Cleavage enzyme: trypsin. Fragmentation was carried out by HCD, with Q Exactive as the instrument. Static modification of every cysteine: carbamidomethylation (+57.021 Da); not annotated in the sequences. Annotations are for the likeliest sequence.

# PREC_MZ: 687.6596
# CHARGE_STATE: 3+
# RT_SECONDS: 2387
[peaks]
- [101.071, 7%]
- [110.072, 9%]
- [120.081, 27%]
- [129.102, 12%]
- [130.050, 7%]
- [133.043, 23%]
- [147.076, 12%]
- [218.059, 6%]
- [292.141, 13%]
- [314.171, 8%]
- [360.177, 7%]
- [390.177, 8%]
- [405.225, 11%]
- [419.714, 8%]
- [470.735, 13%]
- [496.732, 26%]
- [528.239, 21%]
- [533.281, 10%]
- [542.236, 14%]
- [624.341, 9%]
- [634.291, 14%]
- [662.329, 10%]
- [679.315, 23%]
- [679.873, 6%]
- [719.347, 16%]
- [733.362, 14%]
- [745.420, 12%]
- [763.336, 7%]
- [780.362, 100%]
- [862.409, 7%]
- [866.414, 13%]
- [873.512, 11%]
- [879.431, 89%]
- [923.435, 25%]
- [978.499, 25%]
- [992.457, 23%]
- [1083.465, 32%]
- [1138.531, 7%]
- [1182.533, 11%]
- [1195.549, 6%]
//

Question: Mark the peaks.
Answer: 101.071 = immonium Q | 110.072 = immonium H | 120.081 = immonium F | 130.050 = y1-NH3 | 133.043 = immonium C(cam) | 147.076 = y1 | 218.059 = int(GC) | 292.141 = b3 | 360.177 = b7^2 | 405.225 = b4 | 533.281 = b5 | 542.236 = b10^2 | 662.329 = b6 | 679.315 = y5 | 719.347 = b7 | 763.336 = y6-NH3 | 780.362 = y6 | 862.409 = y7-NH3 | 866.414 = b8 | 879.431 = y7 | 923.435 = b9 | 978.499 = y8 | 1083.465 = b10 | 1138.531 = y9 | 1182.533 = b11 | 1195.549 = y10

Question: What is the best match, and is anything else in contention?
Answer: PGHLQEGFGCVVTNRFDQ [0.99]

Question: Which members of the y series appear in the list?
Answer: y1, y5, y6, y7, y8, y9 and y10.

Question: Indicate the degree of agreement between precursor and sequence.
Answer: The calculated value is m/z 687.6584, and the resulting error is +1.7 ppm.